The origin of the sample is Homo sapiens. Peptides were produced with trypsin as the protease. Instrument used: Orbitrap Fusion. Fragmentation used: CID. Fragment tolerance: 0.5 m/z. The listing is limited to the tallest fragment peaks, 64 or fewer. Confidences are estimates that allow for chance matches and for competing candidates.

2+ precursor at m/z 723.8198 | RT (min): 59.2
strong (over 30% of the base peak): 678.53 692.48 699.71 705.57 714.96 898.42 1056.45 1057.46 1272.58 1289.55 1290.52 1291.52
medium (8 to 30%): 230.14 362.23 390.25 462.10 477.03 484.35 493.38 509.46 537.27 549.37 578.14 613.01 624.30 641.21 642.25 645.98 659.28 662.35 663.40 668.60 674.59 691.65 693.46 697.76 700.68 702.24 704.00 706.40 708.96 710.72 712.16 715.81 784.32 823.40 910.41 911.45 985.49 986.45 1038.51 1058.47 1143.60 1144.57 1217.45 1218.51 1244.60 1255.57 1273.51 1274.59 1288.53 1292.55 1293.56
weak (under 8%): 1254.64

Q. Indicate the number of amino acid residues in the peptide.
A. Residue count: 10.

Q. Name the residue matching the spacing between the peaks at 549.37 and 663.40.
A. Gap of 114.03 observed, consistent with residue mass 114.04 for asparagine (N).

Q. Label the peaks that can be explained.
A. 549.37 = y5, 663.40 = y6, 823.40 = y7, 910.41 = y8, 1057.46 = y9, 390.25 = b1, 537.27 = b2, 624.30 = b3, 784.32 = b4, 898.42 = b5, 985.49 = b6, 1056.45 = b7, 1143.60 = b8, 1272.58 = b9, 1038.51 = b7-H2O, 1254.64 = b9-H2O, 1255.57 = b9-NH3, 362.23 = a1, 509.46 = a2, 1244.60 = a9, 714.96 = precursor-H2O++, 911.45 = y8 isotope, 986.45 = b6 isotope, 1058.47 = y9 isotope, 1144.57 = b8 isotope, 1273.51 = b9 isotope

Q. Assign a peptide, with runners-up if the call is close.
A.
1) [TMT6plex]-C[Carbamidomethyl]FSC[Carbamidomethyl]NSASER (99%)

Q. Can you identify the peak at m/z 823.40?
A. m/z 823.40 is identified as y7, representing the last 7 residues (CNSASER), charge 1+.

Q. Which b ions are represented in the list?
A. b1, b2, b3, b4, b5, b6, b7, b8 and b9.